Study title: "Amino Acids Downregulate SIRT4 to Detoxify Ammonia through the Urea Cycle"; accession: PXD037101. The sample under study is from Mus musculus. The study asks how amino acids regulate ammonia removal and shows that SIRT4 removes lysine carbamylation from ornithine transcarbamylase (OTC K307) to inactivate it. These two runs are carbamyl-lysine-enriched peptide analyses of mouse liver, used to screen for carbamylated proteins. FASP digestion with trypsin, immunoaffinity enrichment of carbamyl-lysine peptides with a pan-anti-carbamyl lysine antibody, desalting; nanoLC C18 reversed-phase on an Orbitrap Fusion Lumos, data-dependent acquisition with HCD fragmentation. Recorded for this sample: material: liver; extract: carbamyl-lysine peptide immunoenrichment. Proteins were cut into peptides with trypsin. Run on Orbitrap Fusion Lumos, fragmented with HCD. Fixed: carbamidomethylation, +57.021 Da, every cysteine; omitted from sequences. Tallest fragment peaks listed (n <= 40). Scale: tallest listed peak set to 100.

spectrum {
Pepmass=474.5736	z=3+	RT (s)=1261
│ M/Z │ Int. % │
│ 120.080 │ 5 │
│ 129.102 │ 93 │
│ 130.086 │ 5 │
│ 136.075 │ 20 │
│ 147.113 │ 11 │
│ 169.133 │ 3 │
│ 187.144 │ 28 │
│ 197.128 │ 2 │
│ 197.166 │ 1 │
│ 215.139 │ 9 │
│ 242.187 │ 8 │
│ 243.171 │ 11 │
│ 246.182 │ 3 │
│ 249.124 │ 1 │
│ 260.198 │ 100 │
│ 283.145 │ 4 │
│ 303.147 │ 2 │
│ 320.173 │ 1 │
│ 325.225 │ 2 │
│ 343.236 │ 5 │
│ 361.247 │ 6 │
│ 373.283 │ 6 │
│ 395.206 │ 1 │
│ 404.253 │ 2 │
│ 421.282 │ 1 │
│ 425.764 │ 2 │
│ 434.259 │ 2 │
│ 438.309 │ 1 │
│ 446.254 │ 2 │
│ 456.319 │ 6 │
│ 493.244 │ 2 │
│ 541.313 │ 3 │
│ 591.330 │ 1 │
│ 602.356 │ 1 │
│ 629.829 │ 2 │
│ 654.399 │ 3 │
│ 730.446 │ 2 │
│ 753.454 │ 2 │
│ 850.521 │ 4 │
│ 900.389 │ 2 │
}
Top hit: YFEDHKNEIVK (fairly confident)
Calculated monoisotopic mass: 1420.6987 Da; Mass error: +0.2 ppm; Intensity explained: 40%; Bonds covered: 6 of 10; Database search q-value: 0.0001; Observed mass: 1420.699 Da; Order not fixed by the main ion series: F2-D4, N7-I9
Peaks accounted for:
129.102 → y1-H2O
136.075 → imm. Y
147.113 → y1
130.086 → y1-NH3
120.080 → imm. F
283.145 → a2
246.182 → y2
434.259 → y7^2
730.446 → y6
629.829 → y10^2
602.356 → y5